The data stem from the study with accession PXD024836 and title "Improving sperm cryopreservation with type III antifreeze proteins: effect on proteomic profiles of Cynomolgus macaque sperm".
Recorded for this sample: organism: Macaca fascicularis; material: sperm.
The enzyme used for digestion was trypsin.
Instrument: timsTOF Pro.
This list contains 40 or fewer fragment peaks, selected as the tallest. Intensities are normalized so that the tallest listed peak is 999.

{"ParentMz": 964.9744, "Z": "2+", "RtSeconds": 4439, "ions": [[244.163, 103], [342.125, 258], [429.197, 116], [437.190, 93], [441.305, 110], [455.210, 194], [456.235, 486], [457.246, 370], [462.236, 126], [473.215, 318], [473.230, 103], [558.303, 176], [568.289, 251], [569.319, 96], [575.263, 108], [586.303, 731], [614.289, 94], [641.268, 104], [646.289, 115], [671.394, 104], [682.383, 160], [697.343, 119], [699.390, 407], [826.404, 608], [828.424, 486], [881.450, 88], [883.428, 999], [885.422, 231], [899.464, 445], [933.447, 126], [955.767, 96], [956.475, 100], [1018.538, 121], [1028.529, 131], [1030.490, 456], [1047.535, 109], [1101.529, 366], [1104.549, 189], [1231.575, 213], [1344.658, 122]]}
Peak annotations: 244.16 y2+, 342.13 b3-H2O+, 441.31 internal TLLL, 455.21 b4-H2O+, 456.24 y4+, 473.22 b4+, 568.29 b5-H2O+, 569.32 y5+, 586.30 b5+, 671.39 a6+, 699.39 b6+, 826.40 y7+, 828.42 b7+, 881.45 b8-H2O+, 883.43 y8+, 899.46 b8+, 956.48 parent-NH3++, 1028.53 b9-H2O+, 1030.49 y9+, 1101.53 y10+
ID: EETLLLEAFGPC[Carbamidomethyl]LPDPK - very high
Mods: carbamidomethylation on C12; Calculated monoisotopic mass: 1927.9601 Da; Precursor error: -13.4 ppm; Intensity explained: 70%; Backbone bonds with an ion: 10 of 16; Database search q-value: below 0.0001; Neutral mass: 1927.934 Da